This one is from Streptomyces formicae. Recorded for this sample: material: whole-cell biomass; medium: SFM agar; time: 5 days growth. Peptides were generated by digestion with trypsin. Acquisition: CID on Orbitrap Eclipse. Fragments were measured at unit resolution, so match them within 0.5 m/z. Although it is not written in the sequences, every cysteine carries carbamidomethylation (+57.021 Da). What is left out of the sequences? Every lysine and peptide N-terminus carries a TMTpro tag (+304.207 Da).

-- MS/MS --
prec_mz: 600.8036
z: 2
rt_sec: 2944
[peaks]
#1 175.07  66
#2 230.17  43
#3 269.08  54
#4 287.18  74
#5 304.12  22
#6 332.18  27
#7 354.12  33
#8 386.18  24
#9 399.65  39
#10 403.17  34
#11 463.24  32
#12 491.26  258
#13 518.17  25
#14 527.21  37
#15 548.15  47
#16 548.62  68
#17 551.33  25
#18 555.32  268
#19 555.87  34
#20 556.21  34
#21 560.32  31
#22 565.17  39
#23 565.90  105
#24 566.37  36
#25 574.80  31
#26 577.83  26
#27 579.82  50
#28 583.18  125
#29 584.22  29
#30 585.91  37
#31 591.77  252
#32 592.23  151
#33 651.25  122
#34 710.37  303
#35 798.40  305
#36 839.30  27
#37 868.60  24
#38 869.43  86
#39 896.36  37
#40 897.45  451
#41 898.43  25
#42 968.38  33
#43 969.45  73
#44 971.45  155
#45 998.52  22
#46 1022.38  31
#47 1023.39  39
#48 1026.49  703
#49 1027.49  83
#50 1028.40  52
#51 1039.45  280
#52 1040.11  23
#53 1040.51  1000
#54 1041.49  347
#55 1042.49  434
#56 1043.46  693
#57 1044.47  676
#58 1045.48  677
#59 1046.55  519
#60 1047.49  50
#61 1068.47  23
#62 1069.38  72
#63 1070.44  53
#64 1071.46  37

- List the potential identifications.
  GECFVER
How sure: high
Also possible: nothing close

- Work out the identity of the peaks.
  175.07 y1 | 287.18 y2-NH3 | 304.12 y2 | 386.18 y3-NH3 | 403.17 y3 | 463.24 a2 | 491.26 b2 | 591.77 prec-H2O^2+ | 651.25 b3 | 710.37 y5 | 798.40 b4 | 839.30 y6 | 869.43 a5 | 897.45 b5 | 898.43 b5 iso1 | 998.52 a6 | 1026.49 b6 | 1027.49 b6 iso1